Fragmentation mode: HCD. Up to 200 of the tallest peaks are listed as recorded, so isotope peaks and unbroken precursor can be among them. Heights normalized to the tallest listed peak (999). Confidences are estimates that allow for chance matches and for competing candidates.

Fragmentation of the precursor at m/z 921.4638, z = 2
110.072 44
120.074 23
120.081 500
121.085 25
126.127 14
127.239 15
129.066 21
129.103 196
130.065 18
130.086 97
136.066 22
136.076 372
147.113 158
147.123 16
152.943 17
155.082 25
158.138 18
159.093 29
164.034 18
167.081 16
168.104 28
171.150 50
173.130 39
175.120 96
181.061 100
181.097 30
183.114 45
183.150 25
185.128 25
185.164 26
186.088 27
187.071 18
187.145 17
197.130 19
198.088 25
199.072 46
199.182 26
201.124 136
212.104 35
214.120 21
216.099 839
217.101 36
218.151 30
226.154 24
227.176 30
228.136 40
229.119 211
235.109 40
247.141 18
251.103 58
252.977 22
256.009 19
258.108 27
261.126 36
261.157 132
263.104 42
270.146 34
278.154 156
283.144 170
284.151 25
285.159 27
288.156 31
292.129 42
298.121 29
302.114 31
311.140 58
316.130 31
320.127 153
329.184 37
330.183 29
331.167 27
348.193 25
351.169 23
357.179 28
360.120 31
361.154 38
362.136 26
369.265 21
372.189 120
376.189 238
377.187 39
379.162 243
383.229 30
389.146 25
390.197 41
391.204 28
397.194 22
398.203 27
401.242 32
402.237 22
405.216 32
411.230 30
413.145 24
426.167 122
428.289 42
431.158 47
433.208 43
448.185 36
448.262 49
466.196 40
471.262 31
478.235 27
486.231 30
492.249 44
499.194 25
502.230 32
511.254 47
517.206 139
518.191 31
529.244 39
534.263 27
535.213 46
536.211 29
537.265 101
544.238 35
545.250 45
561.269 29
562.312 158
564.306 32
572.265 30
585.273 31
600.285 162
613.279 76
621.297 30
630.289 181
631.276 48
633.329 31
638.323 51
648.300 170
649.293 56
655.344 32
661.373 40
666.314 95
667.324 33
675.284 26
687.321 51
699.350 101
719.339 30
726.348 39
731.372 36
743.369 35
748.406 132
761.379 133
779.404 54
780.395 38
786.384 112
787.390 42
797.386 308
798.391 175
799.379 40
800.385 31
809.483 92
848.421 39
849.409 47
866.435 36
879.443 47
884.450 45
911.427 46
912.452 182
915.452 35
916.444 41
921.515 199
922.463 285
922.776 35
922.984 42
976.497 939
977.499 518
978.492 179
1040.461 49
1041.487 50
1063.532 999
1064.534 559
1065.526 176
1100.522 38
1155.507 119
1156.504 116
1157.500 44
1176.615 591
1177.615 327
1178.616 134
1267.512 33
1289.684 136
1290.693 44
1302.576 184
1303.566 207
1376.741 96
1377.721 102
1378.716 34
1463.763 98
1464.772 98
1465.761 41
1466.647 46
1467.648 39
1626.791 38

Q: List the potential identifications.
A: SQYSSLLSPMSVNAVMK
Certainty: 99%
Next best: nothing close

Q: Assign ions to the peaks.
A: 129.10 (y1-H2O); 130.09 (y1-NH3); 136.08 (immonium Y); 147.11 (y1); 173.13 (internal-SL-CO); 183.11 (internal-SL-H2O); 186.09 (internal-NA); 198.09 (b2-H2O); 199.07 (b2-NH3); 199.18 (internal-LL-CO); 201.12 (internal-SL); 214.12 (internal-VN); 216.10 (b2); 217.10 (b2 13C); 227.18 (internal-LL); 251.10 (internal-YS); 261.13 (y2-NH3); 270.15 (internal-SSL-H2O); 278.15 (y2); 285.16 (internal-VNA); 288.16 (internal-SSL); 292.13 (internal-QY); 351.17 (a3); 361.15 (b3-H2O); 362.14 (b3-NH3); 372.19 (internal-SVNA); 379.16 (b3); 401.24 (internal-SSLL); 448.19 (b4-H2O); 448.26 (y4); 466.20 (b4); 529.24 (internal-PMSVN); 535.21 (b5-H2O); 562.31 (y5); 600.29 (internal-PMSVNA); 648.30 (b6-H2O); 649.29 (b6-NH3); 661.37 (y6); 666.31 (b6); 731.37 (y7-NH3); 748.41 (y7); 761.38 (b7-H2O); 779.40 (b7); 848.42 (b8-H2O); 849.41 (b8-NH3); 866.44 (b8); 879.44 (y8); 912.45 (p-H2O++); 976.50 (y9); 977.50 (y9 13C); 1063.53 (y10); 1064.53 (y10 13C); 1176.62 (y11); 1177.62 (y11 13C); 1178.62 (y11 13C2); 1289.68 (y12); 1290.69 (y12 13C); 1376.74 (y13); 1463.76 (y14); 1464.77 (y14 13C)